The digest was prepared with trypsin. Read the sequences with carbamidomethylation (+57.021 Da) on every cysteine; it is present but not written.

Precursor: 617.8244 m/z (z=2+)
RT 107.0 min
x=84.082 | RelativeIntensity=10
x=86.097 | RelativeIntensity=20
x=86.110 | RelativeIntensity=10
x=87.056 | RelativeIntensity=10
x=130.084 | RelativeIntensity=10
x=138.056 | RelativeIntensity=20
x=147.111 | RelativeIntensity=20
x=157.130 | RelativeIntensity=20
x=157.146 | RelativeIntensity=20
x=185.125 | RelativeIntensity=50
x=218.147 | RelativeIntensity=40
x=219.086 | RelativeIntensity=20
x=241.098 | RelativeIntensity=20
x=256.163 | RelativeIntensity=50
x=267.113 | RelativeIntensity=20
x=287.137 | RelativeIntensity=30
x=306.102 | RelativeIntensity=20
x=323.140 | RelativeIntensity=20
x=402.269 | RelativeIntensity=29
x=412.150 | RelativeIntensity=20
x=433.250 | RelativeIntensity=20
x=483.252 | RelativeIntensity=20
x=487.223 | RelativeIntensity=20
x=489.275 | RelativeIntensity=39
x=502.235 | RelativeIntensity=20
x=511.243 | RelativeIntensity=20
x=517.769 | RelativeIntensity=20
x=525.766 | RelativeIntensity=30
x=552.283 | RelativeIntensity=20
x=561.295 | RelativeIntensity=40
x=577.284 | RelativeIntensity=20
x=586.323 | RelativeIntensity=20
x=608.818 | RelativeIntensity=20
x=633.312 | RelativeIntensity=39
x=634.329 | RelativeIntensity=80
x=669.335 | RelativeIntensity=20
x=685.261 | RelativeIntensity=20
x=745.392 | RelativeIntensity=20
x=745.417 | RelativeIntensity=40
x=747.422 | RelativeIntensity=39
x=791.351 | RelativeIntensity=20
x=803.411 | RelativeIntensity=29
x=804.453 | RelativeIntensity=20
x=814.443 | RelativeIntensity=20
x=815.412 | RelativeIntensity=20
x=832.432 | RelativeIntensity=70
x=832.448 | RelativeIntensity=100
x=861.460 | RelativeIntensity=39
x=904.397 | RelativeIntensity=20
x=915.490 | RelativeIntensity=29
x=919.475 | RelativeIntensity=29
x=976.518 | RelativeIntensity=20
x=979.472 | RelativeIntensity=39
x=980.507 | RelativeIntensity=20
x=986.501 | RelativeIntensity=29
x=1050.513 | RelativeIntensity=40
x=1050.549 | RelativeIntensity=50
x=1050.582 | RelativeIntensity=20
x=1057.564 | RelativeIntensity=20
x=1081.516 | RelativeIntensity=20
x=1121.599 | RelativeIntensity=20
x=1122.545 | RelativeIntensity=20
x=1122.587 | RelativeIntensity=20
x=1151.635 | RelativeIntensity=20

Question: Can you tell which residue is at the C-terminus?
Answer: Lysine (K).

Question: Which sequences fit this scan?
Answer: IASMSQTNALAK (confidence 99%)

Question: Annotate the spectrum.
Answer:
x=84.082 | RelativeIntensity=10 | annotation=imm. K-NH3
x=86.097 | RelativeIntensity=20 | annotation=imm. L/I
x=86.110 | RelativeIntensity=10 | annotation=?
x=87.056 | RelativeIntensity=10 | annotation=imm. N
x=130.084 | RelativeIntensity=10 | annotation=y1-NH3+
x=138.056 | RelativeIntensity=20 | annotation=?
x=147.111 | RelativeIntensity=20 | annotation=y1+
x=157.130 | RelativeIntensity=20 | annotation=a2+
x=157.146 | RelativeIntensity=20 | annotation=?
x=185.125 | RelativeIntensity=50 | annotation=b2+
x=218.147 | RelativeIntensity=40 | annotation=y2+
x=219.086 | RelativeIntensity=20 | annotation=?
x=241.098 | RelativeIntensity=20 | annotation=?
x=256.163 | RelativeIntensity=50 | annotation=internal-ALA
x=267.113 | RelativeIntensity=20 | annotation=?
x=287.137 | RelativeIntensity=30 | annotation=internal-TNA
x=306.102 | RelativeIntensity=20 | annotation=?
x=323.140 | RelativeIntensity=20 | annotation=?
x=402.269 | RelativeIntensity=29 | annotation=y4+
x=412.150 | RelativeIntensity=20 | annotation=?
x=433.250 | RelativeIntensity=20 | annotation=?
x=483.252 | RelativeIntensity=20 | annotation=?
x=487.223 | RelativeIntensity=20 | annotation=?
x=489.275 | RelativeIntensity=39 | annotation=?
x=502.235 | RelativeIntensity=20 | annotation=?
x=511.243 | RelativeIntensity=20 | annotation=?
x=517.769 | RelativeIntensity=20 | annotation=?
x=525.766 | RelativeIntensity=30 | annotation=y10++
x=552.283 | RelativeIntensity=20 | annotation=y11-H2O++
x=561.295 | RelativeIntensity=40 | annotation=y11++
x=577.284 | RelativeIntensity=20 | annotation=?
x=586.323 | RelativeIntensity=20 | annotation=?
x=608.818 | RelativeIntensity=20 | annotation=precursor-H2O++
x=633.312 | RelativeIntensity=39 | annotation=?
x=634.329 | RelativeIntensity=80 | annotation=?
x=669.335 | RelativeIntensity=20 | annotation=?
x=685.261 | RelativeIntensity=20 | annotation=?
x=745.392 | RelativeIntensity=20 | annotation=?
x=745.417 | RelativeIntensity=40 | annotation=y7+
x=747.422 | RelativeIntensity=39 | annotation=?
x=791.351 | RelativeIntensity=20 | annotation=?
x=803.411 | RelativeIntensity=29 | annotation=?
x=804.453 | RelativeIntensity=20 | annotation=?
x=814.443 | RelativeIntensity=20 | annotation=y8-H2O+
x=815.412 | RelativeIntensity=20 | annotation=y8-NH3+
x=832.432 | RelativeIntensity=70 | annotation=?
x=832.448 | RelativeIntensity=100 | annotation=y8+
x=861.460 | RelativeIntensity=39 | annotation=?
x=904.397 | RelativeIntensity=20 | annotation=b9+
x=915.490 | RelativeIntensity=29 | annotation=?
x=919.475 | RelativeIntensity=29 | annotation=?
x=976.518 | RelativeIntensity=20 | annotation=?
x=979.472 | RelativeIntensity=39 | annotation=?
x=980.507 | RelativeIntensity=20 | annotation=?
x=986.501 | RelativeIntensity=29 | annotation=?
x=1050.513 | RelativeIntensity=40 | annotation=y10+
x=1050.549 | RelativeIntensity=50 | annotation=?
x=1050.582 | RelativeIntensity=20 | annotation=?
x=1057.564 | RelativeIntensity=20 | annotation=?
x=1081.516 | RelativeIntensity=20 | annotation=?
x=1121.599 | RelativeIntensity=20 | annotation=y11+
x=1122.545 | RelativeIntensity=20 | annotation=?
x=1122.587 | RelativeIntensity=20 | annotation=y11+ iso1
x=1151.635 | RelativeIntensity=20 | annotation=?

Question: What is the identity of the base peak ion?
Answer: The ion y8+ gives the peak at m/z 832.448; it corresponds to the last 8 residues (SQTNALAK), charge 1+.

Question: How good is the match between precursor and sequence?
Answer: From the calculated m/z, 617.8266, an error of -3.6 ppm follows.